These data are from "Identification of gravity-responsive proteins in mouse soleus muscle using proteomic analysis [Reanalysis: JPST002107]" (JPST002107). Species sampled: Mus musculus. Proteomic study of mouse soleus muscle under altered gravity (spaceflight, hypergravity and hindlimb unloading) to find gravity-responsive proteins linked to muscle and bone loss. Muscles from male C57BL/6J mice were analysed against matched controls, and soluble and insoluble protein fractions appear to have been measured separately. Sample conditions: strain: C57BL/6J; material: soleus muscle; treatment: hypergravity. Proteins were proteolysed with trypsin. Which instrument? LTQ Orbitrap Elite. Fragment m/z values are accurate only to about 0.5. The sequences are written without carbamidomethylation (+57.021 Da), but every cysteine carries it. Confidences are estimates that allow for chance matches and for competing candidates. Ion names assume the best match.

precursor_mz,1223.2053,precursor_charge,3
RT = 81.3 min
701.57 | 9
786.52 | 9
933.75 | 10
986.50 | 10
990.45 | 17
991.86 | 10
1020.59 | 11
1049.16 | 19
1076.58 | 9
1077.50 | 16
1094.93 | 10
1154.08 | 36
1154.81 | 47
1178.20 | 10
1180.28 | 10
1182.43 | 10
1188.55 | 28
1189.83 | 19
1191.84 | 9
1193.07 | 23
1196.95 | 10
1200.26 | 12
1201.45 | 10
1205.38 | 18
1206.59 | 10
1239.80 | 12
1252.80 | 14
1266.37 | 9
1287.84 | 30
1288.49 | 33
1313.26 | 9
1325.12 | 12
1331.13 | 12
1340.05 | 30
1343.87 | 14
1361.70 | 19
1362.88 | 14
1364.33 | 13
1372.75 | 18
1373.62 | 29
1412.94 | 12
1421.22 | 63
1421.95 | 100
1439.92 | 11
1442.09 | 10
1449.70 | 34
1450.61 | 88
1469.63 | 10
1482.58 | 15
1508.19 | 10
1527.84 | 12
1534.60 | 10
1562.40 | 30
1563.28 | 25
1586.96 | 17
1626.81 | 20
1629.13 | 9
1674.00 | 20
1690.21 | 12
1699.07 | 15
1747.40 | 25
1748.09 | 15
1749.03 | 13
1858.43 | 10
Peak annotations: 1421.22 (y(28)^2), 1154.08 (y(22)^2), 1449.70 (y(29)^2), 1340.05 (b(30)^2), 1287.84 (y(25)^2), 1562.40 (y(32)^2), 1747.40 (b(37)^2), 1674.00 (y(15)), 1361.70 (b(16)), 1049.16 (y(20)^2), 1372.75 (y(27)^2), 990.45 (y(8)), 1586.96 (y(14)), 1362.88 (b(16) M+1), 1252.80 (y(10)), 1020.59 (y(19)^2 or b(12)-NH3), 933.75 (y(7)), 1442.09 (b(32)^2), 1076.58 (b(13)-H2O), 1191.84 (b(14)), 1266.37 (b(29)^2), 786.52 (y(6))
What it could be:
1. GSQGSQGPAGPP(+15.99)GPP(+15.99)GPP(+15.99)GPP(+15.99)GVSGGGYDFGFEGDFYR (confidence 30%)
Neutral mass: 3666.594 Da